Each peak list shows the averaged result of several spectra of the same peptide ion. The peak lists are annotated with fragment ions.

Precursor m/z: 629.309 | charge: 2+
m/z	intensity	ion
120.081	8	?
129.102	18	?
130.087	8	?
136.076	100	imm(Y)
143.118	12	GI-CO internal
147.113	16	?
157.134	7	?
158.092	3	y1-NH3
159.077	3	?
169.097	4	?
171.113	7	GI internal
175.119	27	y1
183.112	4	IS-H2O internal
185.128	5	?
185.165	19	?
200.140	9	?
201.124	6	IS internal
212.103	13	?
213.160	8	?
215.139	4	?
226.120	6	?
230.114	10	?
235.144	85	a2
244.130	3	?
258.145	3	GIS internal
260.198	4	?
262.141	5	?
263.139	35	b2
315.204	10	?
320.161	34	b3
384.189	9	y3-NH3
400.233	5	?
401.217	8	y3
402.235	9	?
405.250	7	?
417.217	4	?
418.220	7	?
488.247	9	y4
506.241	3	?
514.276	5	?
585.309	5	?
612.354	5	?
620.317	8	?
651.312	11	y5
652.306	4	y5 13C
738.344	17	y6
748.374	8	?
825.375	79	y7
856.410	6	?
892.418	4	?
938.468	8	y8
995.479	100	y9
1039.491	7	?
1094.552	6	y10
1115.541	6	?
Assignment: YVGISSYSPER, very high, 99%
Modifications: none; Formula: C56H84N14O19; Monoisotopic mass: 1256.6037 Da; Matched intensity: 69%; Protein match: L-glyceraldehyde 3-phosphate reductase (gpr, Q46851); Residues: 164-174; Protein's organism: Escherichia coli; Order taken from the database: P9-E10

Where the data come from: The sample was taken from Escherichia coli. Fragmentation | HCD.